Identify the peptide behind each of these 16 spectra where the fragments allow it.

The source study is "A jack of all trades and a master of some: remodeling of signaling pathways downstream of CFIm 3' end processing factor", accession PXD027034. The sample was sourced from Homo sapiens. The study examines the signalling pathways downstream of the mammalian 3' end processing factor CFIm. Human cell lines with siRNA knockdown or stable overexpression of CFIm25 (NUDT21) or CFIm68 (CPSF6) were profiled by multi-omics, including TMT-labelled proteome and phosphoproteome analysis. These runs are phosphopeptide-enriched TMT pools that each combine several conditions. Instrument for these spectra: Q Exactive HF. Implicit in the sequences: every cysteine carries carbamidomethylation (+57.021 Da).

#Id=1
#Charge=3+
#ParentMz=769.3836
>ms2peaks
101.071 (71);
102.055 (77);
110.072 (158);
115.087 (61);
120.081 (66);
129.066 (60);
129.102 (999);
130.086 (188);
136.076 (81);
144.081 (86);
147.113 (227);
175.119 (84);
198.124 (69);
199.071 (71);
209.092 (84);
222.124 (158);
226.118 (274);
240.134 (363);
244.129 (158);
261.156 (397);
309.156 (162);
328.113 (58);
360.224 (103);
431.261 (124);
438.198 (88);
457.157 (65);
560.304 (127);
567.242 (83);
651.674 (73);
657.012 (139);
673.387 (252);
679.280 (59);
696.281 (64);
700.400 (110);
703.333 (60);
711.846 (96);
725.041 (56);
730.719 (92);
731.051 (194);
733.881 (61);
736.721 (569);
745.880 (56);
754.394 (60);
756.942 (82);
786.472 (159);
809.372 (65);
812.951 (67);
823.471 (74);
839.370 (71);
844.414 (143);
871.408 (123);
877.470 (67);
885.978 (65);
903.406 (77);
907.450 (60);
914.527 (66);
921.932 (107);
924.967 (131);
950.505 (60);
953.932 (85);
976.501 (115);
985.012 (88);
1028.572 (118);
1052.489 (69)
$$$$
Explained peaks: nothing assigned
Putative IDs: unknown

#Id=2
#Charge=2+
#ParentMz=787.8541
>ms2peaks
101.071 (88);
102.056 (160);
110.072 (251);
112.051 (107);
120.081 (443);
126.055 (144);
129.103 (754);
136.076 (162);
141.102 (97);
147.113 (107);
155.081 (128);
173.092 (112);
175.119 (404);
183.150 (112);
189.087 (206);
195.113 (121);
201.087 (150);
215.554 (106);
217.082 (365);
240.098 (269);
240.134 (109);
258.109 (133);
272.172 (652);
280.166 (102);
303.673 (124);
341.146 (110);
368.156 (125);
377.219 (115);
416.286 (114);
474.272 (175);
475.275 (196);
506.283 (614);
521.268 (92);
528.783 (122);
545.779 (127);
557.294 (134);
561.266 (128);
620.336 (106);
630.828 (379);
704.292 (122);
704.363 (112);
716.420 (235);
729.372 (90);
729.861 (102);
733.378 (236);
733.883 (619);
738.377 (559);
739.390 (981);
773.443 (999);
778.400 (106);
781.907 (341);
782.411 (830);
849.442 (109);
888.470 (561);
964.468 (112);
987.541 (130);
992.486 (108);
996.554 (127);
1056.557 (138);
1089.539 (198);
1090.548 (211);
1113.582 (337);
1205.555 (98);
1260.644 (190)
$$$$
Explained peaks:
- 773.443: y7
- 272.172: y2
- 506.283: y4
- 888.470: y8
- 120.081: F immonium
- 175.119: y1
- 630.828: y12-H3PO4 2+
- 217.082: b2
- 1113.582: y11-H3PO4
- 110.072: H immonium
- 716.420: y6
- 189.087: a2
- 1260.644: y12-H3PO4
- 102.056: E immonium
- 1056.557: y10-H3PO4
- 557.294: y11-H3PO4 2+
- 987.541: y9
- 155.081: internal-GP
- 528.783: y10-H3PO4 2+
- 704.292: b7-H3PO4
- 1205.555: b12-H3PO4
Putative IDs: {"SEFGS[Phospho]VDGPLPHPR": 0.99}

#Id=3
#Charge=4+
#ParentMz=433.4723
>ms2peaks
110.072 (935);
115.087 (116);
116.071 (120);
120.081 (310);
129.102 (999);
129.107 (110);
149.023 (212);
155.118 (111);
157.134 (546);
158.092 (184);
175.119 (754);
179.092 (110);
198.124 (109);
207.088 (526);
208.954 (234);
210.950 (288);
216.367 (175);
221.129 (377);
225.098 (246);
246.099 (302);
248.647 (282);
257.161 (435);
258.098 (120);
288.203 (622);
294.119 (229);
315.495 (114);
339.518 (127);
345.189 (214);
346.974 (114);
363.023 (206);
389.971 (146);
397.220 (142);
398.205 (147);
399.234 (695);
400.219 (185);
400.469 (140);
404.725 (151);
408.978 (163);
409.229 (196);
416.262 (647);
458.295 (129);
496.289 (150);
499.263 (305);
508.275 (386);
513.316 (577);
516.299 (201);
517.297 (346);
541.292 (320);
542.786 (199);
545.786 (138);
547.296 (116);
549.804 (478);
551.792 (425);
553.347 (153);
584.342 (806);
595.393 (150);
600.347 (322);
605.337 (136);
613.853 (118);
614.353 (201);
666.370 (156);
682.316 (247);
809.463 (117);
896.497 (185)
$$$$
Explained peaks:
- 110.072: H immonium
- 175.119: y1
- 399.234: y3-NH3
- 416.262: y3
- 288.203: y2
- 513.316: y4
- 207.088: b2-H2O
- 549.804: y9 2+
- 257.161: y4 2+
- 600.347: y5
- 541.292: y9-NH3 2+
- 499.263: internal-NRLD
- 248.647: y4-NH3 2+
- 225.098: b2
- 294.119: b3-H3PO4
- 409.229: p-H3PO4 4+ 13C
- 158.092: y1-NH3
- 408.978: p-H3PO4 4+
- 496.289: y4-NH3
- 605.337: y10-NH3 2+
- 613.853: y10 2+
Putative IDs: {"HSS[Phospho]LKNRLDSPQIR": 0.65, "HS[Phospho]SLKNRLDSPQIR": 0.30}

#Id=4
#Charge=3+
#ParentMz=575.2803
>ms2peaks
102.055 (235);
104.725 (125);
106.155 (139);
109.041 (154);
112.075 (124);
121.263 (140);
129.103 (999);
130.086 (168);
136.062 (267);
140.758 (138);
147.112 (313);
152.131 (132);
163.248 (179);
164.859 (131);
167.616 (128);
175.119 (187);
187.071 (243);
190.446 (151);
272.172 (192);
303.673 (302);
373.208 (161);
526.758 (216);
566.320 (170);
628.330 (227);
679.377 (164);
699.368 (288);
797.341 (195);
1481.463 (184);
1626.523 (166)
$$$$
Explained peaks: nothing assigned
Putative IDs: unassigned

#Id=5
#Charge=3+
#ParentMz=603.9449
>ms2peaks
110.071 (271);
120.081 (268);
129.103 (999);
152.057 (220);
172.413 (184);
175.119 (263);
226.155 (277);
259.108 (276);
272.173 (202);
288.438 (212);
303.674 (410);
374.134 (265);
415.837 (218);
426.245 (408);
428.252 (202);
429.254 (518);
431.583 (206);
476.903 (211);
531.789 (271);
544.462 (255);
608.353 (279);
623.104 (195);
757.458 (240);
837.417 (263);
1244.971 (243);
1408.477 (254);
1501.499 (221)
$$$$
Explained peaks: nothing assigned
Putative IDs: no reliable match

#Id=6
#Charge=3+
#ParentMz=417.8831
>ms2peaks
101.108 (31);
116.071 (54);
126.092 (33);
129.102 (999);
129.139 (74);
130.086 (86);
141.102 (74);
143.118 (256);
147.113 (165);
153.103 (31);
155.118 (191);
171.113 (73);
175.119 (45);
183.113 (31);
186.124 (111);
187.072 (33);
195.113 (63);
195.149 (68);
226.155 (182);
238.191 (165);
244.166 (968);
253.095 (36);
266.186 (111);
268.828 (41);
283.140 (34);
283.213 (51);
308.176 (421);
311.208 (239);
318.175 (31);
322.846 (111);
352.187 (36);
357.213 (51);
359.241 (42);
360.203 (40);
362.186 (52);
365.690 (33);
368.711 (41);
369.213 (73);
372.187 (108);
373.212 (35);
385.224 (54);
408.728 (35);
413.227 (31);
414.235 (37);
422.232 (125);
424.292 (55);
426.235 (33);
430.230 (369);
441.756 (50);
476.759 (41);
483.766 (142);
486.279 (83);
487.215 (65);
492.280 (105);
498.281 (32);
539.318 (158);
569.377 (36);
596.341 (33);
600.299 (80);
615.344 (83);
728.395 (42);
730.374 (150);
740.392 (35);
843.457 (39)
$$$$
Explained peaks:
- 129.102: y1-H2O
- 244.166: y2
- 308.176: y6 2+
- 430.230: y4
- 311.208: b3-H3PO4
- 226.155: y2-H2O
- 147.113: y1
- 539.318: b5-H3PO4
- 730.374: y7
- 422.232: y8 2+
- 186.124: internal-GK
- 372.187: internal-GKGE
- 130.086: y1-NH3
- 615.344: y6
- 486.279: y9 2+
- 424.292: b4-H3PO4
- 385.224: p-H3PO4 3+
- 357.213: internal-KLD
- 843.457: y8
- 414.235: internal-KLDG
- 253.095: a2
- 373.212: y3
- 365.690: y7 2+
- 187.072: internal-GE
- 596.341: b6-H3PO4
- 101.108: K immonium
- 413.227: y8-H2O 2+
- 183.113: b2-H3PO4
Putative IDs: {"S[Phospho]IKLDGKGEPK": 0.99}

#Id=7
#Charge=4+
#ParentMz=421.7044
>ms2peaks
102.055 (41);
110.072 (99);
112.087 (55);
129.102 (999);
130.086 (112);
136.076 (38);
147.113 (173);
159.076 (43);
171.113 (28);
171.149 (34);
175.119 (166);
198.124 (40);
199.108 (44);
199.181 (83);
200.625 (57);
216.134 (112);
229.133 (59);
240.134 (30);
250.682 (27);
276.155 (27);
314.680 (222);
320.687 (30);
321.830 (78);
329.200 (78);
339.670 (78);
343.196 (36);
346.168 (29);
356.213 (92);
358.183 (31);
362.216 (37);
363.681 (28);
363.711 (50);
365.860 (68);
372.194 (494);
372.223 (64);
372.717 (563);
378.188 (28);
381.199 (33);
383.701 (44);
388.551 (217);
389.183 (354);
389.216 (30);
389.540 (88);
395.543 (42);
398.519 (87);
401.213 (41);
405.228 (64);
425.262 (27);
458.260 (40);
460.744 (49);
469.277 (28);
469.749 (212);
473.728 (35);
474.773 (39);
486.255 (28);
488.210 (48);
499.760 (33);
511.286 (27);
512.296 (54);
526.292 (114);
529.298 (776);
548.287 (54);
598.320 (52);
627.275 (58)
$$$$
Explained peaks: nothing assigned
Putative IDs: no peptide assigned

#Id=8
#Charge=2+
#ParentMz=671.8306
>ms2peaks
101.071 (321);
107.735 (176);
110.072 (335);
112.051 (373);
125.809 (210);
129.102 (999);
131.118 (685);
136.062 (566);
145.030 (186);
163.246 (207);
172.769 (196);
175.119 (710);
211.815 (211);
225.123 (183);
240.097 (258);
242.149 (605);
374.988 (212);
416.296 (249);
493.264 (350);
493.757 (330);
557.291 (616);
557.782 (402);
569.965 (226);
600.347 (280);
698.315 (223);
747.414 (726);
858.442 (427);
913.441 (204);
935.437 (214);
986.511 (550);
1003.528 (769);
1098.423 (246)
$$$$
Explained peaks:
- 1003.528: y8-H3PO4
- 747.414: y6-H3PO4
- 175.119: y1
- 242.149: b2
- 101.071: Q immonium
- 600.347: y5-H3PO4
- 416.296: y3
- 698.315: y5
- 225.123: b2-NH3
Putative IDs: {"IQQQFS[Phospho]DLKR": 0.99}

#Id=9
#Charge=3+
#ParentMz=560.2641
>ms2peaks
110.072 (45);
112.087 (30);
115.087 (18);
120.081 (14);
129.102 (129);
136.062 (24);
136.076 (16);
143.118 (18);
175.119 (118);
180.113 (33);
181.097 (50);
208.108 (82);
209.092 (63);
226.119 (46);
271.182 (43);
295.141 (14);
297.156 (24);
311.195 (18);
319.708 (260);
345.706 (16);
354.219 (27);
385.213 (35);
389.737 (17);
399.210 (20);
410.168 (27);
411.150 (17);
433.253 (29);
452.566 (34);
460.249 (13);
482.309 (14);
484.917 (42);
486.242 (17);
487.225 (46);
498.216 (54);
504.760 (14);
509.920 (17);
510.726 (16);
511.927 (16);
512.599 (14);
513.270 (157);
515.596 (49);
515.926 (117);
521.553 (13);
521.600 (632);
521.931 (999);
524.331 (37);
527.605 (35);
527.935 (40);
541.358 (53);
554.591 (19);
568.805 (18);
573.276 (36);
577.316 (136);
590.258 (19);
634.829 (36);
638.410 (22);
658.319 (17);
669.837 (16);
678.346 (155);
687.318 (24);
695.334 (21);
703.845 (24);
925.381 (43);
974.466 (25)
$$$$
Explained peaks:
- 319.708: y5 2+
- 513.270: y9-H3PO4 2+
- 678.346: y12-H3PO4 2+
- 577.316: y10-H3PO4 2+
- 175.119: y1
- 208.108: b2-H2O
- 209.092: b2-NH3
- 541.358: y4
- 226.119: b2
- 271.182: y4 2+
- 527.935: p-H3PO4 3+ 13C
- 524.331: y4-NH3
- 634.829: y11-H3PO4 2+
- 527.605: p-H3PO4 3+
- 112.087: R-NH3 immonium
- 433.253: y8-H3PO4 2+
- 410.168: b4-H2O
- 354.219: y6-H3PO4 2+
- 703.845: b13-H3PO4 2+
- 638.410: y5
- 554.591: p-NH3 3+
- 311.195: y5-NH3 2+
- 411.150: b4-NH3
- 389.737: y7-H3PO4 2+
- 295.141: b3-H2O
Putative IDs: {"QPSDKCSAS[Phospho]PPLRR": 0.98}

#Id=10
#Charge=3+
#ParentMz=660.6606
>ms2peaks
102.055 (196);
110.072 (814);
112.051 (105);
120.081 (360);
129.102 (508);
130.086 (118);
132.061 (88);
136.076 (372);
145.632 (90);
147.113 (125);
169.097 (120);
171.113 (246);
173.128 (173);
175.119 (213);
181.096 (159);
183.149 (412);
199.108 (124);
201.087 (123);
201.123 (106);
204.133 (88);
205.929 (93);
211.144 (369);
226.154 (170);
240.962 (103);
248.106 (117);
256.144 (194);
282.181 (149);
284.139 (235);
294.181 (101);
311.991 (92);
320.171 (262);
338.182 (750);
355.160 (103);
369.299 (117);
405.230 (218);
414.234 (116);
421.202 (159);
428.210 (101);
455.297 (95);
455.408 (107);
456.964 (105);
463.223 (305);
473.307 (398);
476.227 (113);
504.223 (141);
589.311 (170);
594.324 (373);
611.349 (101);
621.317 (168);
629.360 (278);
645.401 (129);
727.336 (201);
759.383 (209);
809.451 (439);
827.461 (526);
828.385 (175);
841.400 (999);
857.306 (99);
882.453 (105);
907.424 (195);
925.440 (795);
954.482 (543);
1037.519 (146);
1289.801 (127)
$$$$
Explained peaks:
- 841.400: b7
- 110.072: H immonium
- 925.440: y8
- 338.182: b3
- 954.482: b8
- 827.461: y8-H3PO4
- 129.102: y1-H2O
- 473.307: y4
- 136.076: Y immonium
- 463.223: y8 2+
- 629.360: y6-H3PO4
- 320.171: b3-H2O
- 171.113: internal-GI
- 284.139: internal-PW
- 727.336: y6
- 907.424: y8-H2O
- 256.144: internal-PW-CO
- 828.385: y7
- 173.128: a2
- 226.154: internal-PK
- 621.317: b5
- 421.202: b7 2+
- 181.096: internal-TP-H2O
- 1037.519: b9-H2O
- 504.223: internal-PWYG
- 147.113: y1
- 199.108: internal-TP
- 130.086: y1-NH3
- 414.234: y8-H3PO4 2+
- 201.123: b2
- 455.297: y4-H2O
Putative IDs: {"SLHPWYGITPTSS[Phospho]PKTK": 0.90, "SLHPWYGITPTS[Phospho]SPKTK": 0.10}

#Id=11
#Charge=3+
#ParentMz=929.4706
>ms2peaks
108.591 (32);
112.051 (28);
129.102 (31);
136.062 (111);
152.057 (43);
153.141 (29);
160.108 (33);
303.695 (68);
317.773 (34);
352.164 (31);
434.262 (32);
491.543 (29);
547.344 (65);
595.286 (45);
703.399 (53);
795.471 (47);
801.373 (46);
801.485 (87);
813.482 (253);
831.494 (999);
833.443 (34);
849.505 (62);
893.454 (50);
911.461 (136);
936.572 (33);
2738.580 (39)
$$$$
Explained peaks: nothing assigned
Putative IDs: unknown

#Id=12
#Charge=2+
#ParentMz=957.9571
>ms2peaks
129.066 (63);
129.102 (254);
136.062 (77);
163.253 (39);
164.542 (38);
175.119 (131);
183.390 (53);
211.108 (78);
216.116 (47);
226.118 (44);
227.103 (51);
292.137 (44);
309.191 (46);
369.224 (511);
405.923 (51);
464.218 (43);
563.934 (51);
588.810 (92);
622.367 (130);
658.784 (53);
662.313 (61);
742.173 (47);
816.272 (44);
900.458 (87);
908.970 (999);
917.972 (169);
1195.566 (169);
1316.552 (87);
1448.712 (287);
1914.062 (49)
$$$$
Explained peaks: nothing assigned
Putative IDs: no peptide assigned

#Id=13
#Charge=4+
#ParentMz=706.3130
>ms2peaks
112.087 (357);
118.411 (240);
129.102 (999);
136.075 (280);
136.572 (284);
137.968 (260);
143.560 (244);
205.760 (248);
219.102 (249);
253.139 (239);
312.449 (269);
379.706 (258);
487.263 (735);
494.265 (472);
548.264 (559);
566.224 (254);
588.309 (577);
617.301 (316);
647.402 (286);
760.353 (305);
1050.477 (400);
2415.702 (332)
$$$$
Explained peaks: nothing assigned
Putative IDs: no peptide assigned

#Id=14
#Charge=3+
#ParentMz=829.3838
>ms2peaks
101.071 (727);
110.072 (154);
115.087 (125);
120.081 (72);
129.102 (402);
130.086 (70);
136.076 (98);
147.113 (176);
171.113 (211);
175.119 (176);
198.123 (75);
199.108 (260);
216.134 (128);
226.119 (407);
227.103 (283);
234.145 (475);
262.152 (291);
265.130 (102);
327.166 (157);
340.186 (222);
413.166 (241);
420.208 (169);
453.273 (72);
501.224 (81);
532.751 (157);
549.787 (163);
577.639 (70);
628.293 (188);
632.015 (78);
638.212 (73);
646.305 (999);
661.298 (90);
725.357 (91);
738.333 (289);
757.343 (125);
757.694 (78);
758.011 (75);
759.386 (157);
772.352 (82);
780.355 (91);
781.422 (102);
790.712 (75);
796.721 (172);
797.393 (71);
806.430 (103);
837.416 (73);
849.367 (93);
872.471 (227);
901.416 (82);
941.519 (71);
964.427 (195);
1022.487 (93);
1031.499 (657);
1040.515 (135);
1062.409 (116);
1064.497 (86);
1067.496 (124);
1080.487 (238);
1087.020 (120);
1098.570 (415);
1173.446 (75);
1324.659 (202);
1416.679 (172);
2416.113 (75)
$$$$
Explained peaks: nothing assigned
Putative IDs: no peptide assigned

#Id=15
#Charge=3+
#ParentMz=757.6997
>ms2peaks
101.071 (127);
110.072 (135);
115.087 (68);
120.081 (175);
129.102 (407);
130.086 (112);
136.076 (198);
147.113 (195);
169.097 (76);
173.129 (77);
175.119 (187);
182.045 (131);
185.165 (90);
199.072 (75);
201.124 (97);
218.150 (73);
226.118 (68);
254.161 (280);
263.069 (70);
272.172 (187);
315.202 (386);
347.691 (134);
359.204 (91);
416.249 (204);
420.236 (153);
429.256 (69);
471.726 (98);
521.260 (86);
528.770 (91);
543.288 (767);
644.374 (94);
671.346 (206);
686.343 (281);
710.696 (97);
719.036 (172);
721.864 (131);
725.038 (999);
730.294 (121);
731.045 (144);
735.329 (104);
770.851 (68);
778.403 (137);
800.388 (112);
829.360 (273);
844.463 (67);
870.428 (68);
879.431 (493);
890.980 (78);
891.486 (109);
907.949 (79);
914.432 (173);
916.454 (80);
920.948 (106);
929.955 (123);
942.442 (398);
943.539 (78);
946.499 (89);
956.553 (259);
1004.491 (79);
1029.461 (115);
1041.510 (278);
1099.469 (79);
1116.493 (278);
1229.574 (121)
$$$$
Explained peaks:
- 725.038: p-H3PO4 3+
- 879.431: b17-H3PO4 2+
- 129.102: y1-H2O
- 315.202: y3
- 686.343: b13-H3PO4 2+
- 416.249: y4
- 147.113: y1
- 120.081: F immonium
- 778.403: b15-H3PO4 2+
- 347.691: b7-H3PO4 2+
- 721.864: b14-H3PO4 2+
- 101.071: Q immonium
- 929.955: b18-H3PO4 2+
- 130.086: y1-NH3
- 735.329: b13 2+
- 201.124: y2-NH3
- 528.770: b10-H3PO4 2+
- 1004.491: y10
- 218.150: y2
- 770.851: b14 2+
Putative IDs: {"GRT[Phospho]RPGSFQSLSDALSDTPAK": 0.50, "GRTRPGS[Phospho]FQSLSDALSDTPAK": 0.35, "GRTRPGSFQS[Phospho]LSDALSDTPAK": 0.10}
Likely also present: RPPS[Phospho]PDVIVLSDNEQPSSPR (3+), giving y1 175.119, b2 254.161, y2 272.172, y3 359.204, y5 543.288, y6 671.346, b6 730.294, y7 800.388, b7 829.360, y8 914.432, b8 942.442, y9 1029.461, b9 1041.510, y10 1116.493, y11 1229.574

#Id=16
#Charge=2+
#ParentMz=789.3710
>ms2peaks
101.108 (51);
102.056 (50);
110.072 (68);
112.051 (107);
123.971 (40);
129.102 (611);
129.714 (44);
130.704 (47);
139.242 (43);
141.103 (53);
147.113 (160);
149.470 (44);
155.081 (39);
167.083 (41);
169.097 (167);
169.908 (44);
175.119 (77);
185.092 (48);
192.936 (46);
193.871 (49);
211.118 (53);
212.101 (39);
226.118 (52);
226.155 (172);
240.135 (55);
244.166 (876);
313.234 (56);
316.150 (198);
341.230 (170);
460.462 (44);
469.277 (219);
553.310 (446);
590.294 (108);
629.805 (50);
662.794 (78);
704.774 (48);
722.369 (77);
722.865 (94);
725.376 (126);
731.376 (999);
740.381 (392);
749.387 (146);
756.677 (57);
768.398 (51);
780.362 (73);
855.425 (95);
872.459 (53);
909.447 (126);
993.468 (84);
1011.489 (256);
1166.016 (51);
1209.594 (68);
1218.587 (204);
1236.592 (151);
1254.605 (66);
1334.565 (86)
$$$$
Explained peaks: nothing assigned
Putative IDs: no reliable match